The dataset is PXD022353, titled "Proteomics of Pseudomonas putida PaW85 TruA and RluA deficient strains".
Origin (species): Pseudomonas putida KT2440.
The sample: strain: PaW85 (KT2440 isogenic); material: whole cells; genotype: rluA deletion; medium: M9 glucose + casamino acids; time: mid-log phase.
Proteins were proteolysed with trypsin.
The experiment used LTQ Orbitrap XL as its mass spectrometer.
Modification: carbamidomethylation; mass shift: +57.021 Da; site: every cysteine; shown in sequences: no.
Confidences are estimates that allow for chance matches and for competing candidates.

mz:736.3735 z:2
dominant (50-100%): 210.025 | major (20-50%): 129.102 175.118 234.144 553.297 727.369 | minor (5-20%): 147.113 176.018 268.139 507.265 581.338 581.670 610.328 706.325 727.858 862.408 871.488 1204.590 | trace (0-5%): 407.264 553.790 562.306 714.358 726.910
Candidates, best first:
1. (pyro)-QRQTIGVGAGQMSR	strong
Modified residues: cyclisation to pyroglutamate on the N-terminus
Calculated mass: 1470.7361 Da
Precursor mass error: -2.5 ppm
Matched intensity: 32%
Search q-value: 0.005
Protein's organism: Pseudomonas putida
Observed mass: 1470.732 Da
Order not fixed by the main ion series: Q1-R2, Q3-I5, G6-V7, G8-S13
Peak annotations:
175.118  y1+
268.139  b2+
610.328  b5+
706.325  y7+
727.369  parent-H2O++
727.858  parent-NH3++
862.408  y9+
1204.590  y12+